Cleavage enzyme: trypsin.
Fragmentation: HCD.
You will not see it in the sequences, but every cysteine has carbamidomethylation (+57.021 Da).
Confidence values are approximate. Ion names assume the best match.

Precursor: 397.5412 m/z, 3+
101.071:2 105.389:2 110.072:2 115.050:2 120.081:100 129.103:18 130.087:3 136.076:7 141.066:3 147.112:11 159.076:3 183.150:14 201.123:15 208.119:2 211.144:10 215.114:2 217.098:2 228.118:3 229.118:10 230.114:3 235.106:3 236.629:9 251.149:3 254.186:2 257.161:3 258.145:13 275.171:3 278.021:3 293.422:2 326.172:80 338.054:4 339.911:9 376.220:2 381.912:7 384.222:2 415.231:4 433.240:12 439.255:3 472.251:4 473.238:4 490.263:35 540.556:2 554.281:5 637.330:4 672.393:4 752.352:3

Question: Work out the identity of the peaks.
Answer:
mz,ion
147.112,y1
275.171,y2
376.220,y3
433.240,y4
490.263,y5
637.330,y6
752.352,y7
229.118,b2
326.172,b3
439.255,b4
554.281,b5
129.103,y1-H2O
130.087,y1-NH3
257.161,y2-H2O
258.145,y2-NH3
415.231,y4-H2O
208.119,y4-H2O++
472.251,y5-H2O
473.238,y5-NH3
236.629,y5-H2O++
201.123,a2
115.050,internal-GG
141.066,internal-GT-H2O
159.076,internal-GT
183.150,internal-PL-CO
211.144,internal-PL
230.114,internal-TQ
101.071,Imm-Q
120.081,Imm-F

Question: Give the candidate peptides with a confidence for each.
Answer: VEPLDFGGTQK
Posterior probability: 99%

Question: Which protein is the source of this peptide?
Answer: Beta-hexosaminidase subunit beta (HEXB, P07686), residues 466 to 476.

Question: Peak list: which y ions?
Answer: y1, y2, y3, y4, y5, y6 and y7.